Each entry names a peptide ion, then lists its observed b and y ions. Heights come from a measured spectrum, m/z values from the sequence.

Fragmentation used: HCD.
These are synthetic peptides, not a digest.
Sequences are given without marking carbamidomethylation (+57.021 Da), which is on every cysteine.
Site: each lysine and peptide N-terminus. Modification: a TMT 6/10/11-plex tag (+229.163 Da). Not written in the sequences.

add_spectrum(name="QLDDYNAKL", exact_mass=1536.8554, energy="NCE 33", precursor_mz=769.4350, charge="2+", moz=[358.23, 471.31, 489.36, 560.40, 586.34, 674.44, 701.37, 703.89, 837.50, 864.43, 952.53, 978.47, 1049.51, 1067.56, 1180.64], y=[85.0, 32.0, 30.0, 24.0, 79.0, 20.0, 100.0, 86.0, 77.0, 13.0, 50.0, 19.0, 18.0, 29.0, 37.0], annotation=["b1", "b2", "y2", "y3", "b3", "y4", "b4", "b8^2", "y5", "b5", "y6", "b6", "b7", "y7", "y8"])

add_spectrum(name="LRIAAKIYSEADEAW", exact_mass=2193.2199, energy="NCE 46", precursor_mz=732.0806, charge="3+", moz=[205.10, 250.18, 276.13, 343.25, 499.36, 556.39, 612.44, 612.93, 683.48, 694.46, 737.98, 754.51, 802.50, 838.02, 895.53], y=[100.0, 13.0, 26.0, 17.0, 15.0, 36.0, 9.0, 21.0, 4.0, 15.0, 12.0, 18.0, 24.0, 9.0, 37.0], annotation=["y1", "b2^2", "y2", "b1", "b2", "b6^2", "b3", "b7^2", "b4", "b8^2", "b9^2", "b5", "b10^2", "b11^2", "b12^2"])

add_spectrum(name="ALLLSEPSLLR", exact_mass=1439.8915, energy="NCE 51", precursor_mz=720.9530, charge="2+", moz=[175.12, 288.20, 301.21, 401.29, 414.29, 488.32, 527.38, 585.37, 640.46, 714.41, 727.49, 801.45, 856.53, 914.53, 1027.61], y=[68.0, 8.0, 100.0, 4.0, 86.0, 2.0, 69.0, 32.0, 27.0, 1.0, 16.0, 3.0, 8.0, 2.0, 1.0], annotation=["y1", "y2", "b1", "y3", "b2", "y4", "b3", "y5", "b4", "y6", "b5", "y7", "b6", "y8", "y9"])

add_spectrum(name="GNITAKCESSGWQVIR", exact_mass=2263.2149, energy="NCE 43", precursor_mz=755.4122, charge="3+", moz=[175.12, 287.19, 288.20, 387.27, 401.23, 514.32, 515.33, 522.33, 602.35, 615.37, 666.87, 686.40, 701.41, 710.39, 753.90, 758.43, 782.41, 825.44, 845.46, 875.45, 875.96, 932.49, 939.48, 1061.54, 1221.57], y=[100.0, 29.0, 16.0, 12.0, 73.0, 31.0, 13.0, 14.0, 9.0, 32.0, 18.0, 27.0, 8.0, 11.0, 10.0, 13.0, 51.0, 5.0, 11.0, 19.0, 13.0, 32.0, 13.0, 9.0, 16.0], annotation=["y1", "b1", "y2", "y3", "b2", "b3", "y4", "b6^2", "b7^2", "b4", "b8^2", "b5", "y5", "b9^2", "b10^2", "y6", "b11^2", "y12^2", "y7", "b12^2", "y13^2", "y8", "b13^2", "y9", "y10"])

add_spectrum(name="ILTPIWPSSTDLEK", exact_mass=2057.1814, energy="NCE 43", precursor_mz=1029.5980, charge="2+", moz=[343.25, 376.28, 456.34, 505.32, 557.39, 618.40, 654.44, 733.43, 767.52, 834.48, 921.51, 953.60, 1008.54, 1105.59, 1291.67], y=[100.0, 38.0, 66.0, 14.0, 44.0, 23.0, 2.0, 4.0, 10.0, 3.0, 3.0, 1.0, 3.0, 14.0, 2.0], annotation=["b1", "y1", "b2", "y2", "b3", "y3", "b4", "y4", "b5", "y5", "y6", "b6", "y7", "y8", "y9"])

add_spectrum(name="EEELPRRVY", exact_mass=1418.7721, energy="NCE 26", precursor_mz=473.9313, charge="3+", moz=[402.25, 466.77, 488.26, 617.30], y=[100.0, 50.0, 50.0, 100.0], annotation=["y6^2", "y7^2", "b2", "b3"])

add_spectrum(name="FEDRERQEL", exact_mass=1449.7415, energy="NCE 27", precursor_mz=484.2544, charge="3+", moz=[132.10, 377.24, 389.20, 415.73, 453.73, 473.24, 506.28, 531.78, 545.30, 621.31, 674.35], y=[6.0, 4.0, 6.0, 40.0, 9.0, 100.0, 46.0, 6.0, 5.0, 14.0, 4.0], annotation=["y1", "b1", "y3", "y6^2", "b5^2", "y7^2", "b2", "b6^2", "y4", "b3", "y5"])

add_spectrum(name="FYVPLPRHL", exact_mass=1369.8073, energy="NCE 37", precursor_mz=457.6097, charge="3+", moz=[132.10, 261.66, 269.16, 377.24, 425.26, 522.31, 540.30, 551.83, 620.36, 635.40, 639.37, 732.45], y=[1.0, 4.0, 13.0, 62.0, 3.0, 84.0, 100.0, 2.0, 2.0, 9.0, 57.0, 35.0], annotation=["y1", "y4^2", "y2", "b1", "y3", "y4", "b2", "b7^2", "b8^2", "y5", "b3", "y6"])

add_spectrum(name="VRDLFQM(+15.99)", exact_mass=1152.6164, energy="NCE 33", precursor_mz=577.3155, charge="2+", moz=[166.05, 294.11, 329.24, 357.23, 430.76, 494.79, 554.26, 600.37, 713.45, 825.39, 860.52, 988.58], y=[30.0, 16.0, 5.0, 8.0, 24.0, 100.0, 10.0, 39.0, 6.0, 6.0, 14.0, 13.0], annotation=["y1", "y2", "b1", "b4^2", "b5^2", "b6^2", "y4", "b3", "b4", "y6", "b5", "b6"])

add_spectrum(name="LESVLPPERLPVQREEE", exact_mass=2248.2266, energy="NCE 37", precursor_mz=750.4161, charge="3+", moz=[148.06, 277.10, 343.25, 443.72, 472.30, 500.26, 559.33, 562.25, 578.31, 625.87, 658.40, 682.41, 690.31, 691.36, 730.94, 739.88, 771.48, 780.47, 789.37, 796.43, 844.50, 845.96, 886.43, 889.48, 954.00, 999.51, 1094.63, 1155.61, 1381.71, 1478.76], y=[7.0, 1.0, 20.0, 4.0, 24.0, 1.0, 52.0, 5.0, 28.0, 30.0, 100.0, 7.0, 5.0, 3.0, 3.0, 34.0, 89.0, 10.0, 2.0, 9.0, 9.0, 6.0, 42.0, 28.0, 20.0, 18.0, 3.0, 2.0, 1.0, 3.0], annotation=["y1", "y2", "b1", "y7^2", "b2", "y8^2", "b3", "y4", "y9^2", "b9^2", "b4", "b10^2", "y5", "y11^2", "b11^2", "y12^2", "b5", "b12^2", "y6", "y13^2", "b13^2", "y14^2", "y7", "y15^2", "y16^2", "y8", "b8", "y9", "y11", "y12"])

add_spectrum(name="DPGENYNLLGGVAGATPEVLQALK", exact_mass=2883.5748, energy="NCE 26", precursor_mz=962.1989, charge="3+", moz=[345.20, 376.28, 489.36, 560.40, 563.86, 678.41, 688.46, 713.93, 742.36, 801.54, 900.61, 905.42, 1019.46, 1126.70, 1132.55, 1227.75, 1245.63, 1298.79, 1302.65, 1355.81, 1359.67, 1426.85, 1458.74, 1529.78, 1639.96, 1657.84, 1758.89], y=[6.1, 24.2, 18.2, 15.1, 30.3, 3.0, 15.1, 6.1, 3.0, 12.1, 6.1, 6.1, 15.1, 100.0, 24.2, 24.2, 24.2, 9.1, 6.1, 30.3, 12.1, 18.2, 12.1, 6.1, 3.0, 6.1, 6.1], annotation=["b1", "y1", "y2", "y3", "y8^2", "y11^2", "y4", "y12^2", "b5", "y5", "y6", "b6", "b7", "y8", "b8", "y9", "b9", "y10", "b10", "y11", "b11", "y12", "b12", "b13", "y15", "b15", "b16"])

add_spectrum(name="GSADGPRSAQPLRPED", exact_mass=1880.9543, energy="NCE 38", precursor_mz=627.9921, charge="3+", moz=[263.09, 287.19, 360.14, 363.69, 374.22, 435.74, 445.26, 479.25, 514.77, 516.24, 560.29, 578.80, 584.81, 617.31, 627.33, 629.33, 633.33, 661.84, 683.87, 726.38, 854.44, 925.47, 1012.51], y=[1.0, 2.0, 11.0, 1.0, 3.0, 3.0, 5.0, 1.0, 3.0, 2.0, 65.0, 18.0, 1.0, 8.0, 5.0, 2.0, 2.0, 100.0, 4.0, 14.0, 5.0, 4.0, 8.0], annotation=["y2", "b1", "y3", "y6^2", "b2", "b7^2", "b3", "b8^2", "b9^2", "y4", "b4", "b10^2", "y10^2", "b5", "b11^2", "y5", "y11^2", "y12^2", "b12^2", "y6", "y7", "y8", "y9"])

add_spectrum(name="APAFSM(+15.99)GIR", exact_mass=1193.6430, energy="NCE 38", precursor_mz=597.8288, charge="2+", moz=[175.12, 288.20, 301.21, 345.22, 398.26, 447.73, 469.30, 579.29, 616.37, 703.40, 726.36, 797.40, 850.43, 894.45, 907.45], y=[41.0, 2.0, 100.0, 13.0, 3.0, 2.0, 16.0, 1.0, 19.0, 13.0, 2.0, 2.0, 2.0, 14.0, 6.0], annotation=["y1", "y2", "b1", "y3", "b2", "y8^2", "b3", "y5", "b4", "b5", "y6", "y7", "b6", "y8", "b7"])

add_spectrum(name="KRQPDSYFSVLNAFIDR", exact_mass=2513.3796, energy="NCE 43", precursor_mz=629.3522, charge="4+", moz=[175.12, 290.15, 361.89, 390.90, 403.23, 445.26, 494.28, 523.29, 542.34, 550.30, 585.85, 587.43, 621.34, 667.39, 735.38, 740.92, 784.44, 833.97, 848.46, 947.53, 1034.56], y=[100.0, 5.0, 15.0, 7.0, 13.0, 3.0, 6.0, 5.0, 39.0, 16.0, 16.0, 2.0, 16.0, 24.0, 25.0, 21.0, 29.0, 5.0, 12.0, 3.0, 3.0], annotation=["y1", "y2", "b5^3", "b6^3", "y3", "b7^3", "b8^3", "b9^3", "b5^2", "y4", "b6^2", "b1", "y5", "b7^2", "y6", "b8^2", "b9^2", "b10^2", "y7", "y8", "y9"])